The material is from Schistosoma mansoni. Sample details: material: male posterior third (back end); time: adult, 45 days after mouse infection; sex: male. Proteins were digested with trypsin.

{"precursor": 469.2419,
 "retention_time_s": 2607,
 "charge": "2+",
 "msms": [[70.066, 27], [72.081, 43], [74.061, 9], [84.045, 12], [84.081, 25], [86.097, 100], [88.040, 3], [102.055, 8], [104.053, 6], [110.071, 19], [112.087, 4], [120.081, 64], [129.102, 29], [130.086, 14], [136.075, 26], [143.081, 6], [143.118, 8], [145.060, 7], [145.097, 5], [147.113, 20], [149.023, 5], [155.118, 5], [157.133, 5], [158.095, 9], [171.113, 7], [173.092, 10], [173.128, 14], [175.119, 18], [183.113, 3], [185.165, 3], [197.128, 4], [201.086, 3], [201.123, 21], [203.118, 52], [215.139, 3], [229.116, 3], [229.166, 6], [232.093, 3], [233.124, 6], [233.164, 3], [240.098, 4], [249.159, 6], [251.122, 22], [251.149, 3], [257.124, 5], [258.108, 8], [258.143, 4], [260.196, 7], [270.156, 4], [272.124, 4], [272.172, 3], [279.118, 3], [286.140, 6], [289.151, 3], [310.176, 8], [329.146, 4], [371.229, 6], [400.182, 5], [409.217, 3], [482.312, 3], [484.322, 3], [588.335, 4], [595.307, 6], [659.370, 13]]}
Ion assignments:
- 147.113: y1 +K
- 260.196: y2 +L
- 588.335: y5 +AEQ
- 659.370: y6 +A
- 279.118: b2 +FM
- 129.102: y1-H2O
- 130.086: y1-NH3
- 371.229: y3-NH3
- 251.122: a2
- 272.124: AAE internal
- 329.146: AEQ internal
- 400.182: AAEQ internal
- 84.045: immonium E-H2O
- 84.081: immonium K-NH3
- 86.097: immonium L/I
- 102.055: immonium E
- 104.053: immonium M
- 120.081: immonium F
Peptide call: FMAAEQLK [98%]
PTMs: none; Molecular formula: C42H68N10O12S; Precursor error: -4.9 ppm; Explained intensity: 46%; Bond coverage: 4 of 7; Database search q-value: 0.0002; Precursor neutral mass: 936.469 Da; Residues whose order the peaks leave open: F1-M2, A4-Q6